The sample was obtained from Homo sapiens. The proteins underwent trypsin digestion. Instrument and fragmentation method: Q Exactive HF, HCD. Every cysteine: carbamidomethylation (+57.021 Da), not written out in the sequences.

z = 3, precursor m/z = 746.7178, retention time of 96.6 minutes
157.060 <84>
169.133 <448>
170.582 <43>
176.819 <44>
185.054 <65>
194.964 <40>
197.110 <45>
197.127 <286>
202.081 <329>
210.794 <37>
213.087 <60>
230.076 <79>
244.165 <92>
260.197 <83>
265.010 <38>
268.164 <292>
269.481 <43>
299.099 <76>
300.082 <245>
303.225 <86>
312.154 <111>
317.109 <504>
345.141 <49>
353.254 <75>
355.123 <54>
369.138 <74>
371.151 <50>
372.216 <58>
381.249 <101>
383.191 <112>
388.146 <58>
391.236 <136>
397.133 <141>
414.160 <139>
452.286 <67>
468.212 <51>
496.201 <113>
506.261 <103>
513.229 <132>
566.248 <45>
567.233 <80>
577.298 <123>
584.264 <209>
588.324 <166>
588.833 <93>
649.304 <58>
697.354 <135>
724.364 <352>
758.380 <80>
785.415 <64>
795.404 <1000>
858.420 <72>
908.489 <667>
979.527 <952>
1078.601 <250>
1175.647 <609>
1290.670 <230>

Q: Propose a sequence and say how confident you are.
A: FSLAATRSNDPVAIAFADMLK, probability 90%

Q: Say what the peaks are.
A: 169.133 is int(PV-28); 197.127 is int(PV); 202.081 is int(SN); 213.087 is int(DP); 230.076 is int(ND); 260.197 is y2; 268.164 is int(PVA); 299.099 is int(SND-18); 312.154 is int(DPV); 317.109 is int(SND); 381.249 is int(PVAI); 383.191 is int(DPVA); 391.236 is y3; 414.160 is int(SNDP); 452.286 is int(PVAIA); 506.261 is y4; 577.298 is y5; 588.324 is y11^2; 724.364 is y6; 795.404 is y7; 908.489 is y8; 979.527 is y9; 1078.601 is y10; 1175.647 is y11; 1290.670 is y12

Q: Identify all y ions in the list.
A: y2, y3, y4, y5, y6, y7, y8, y9, y10, y11 and y12.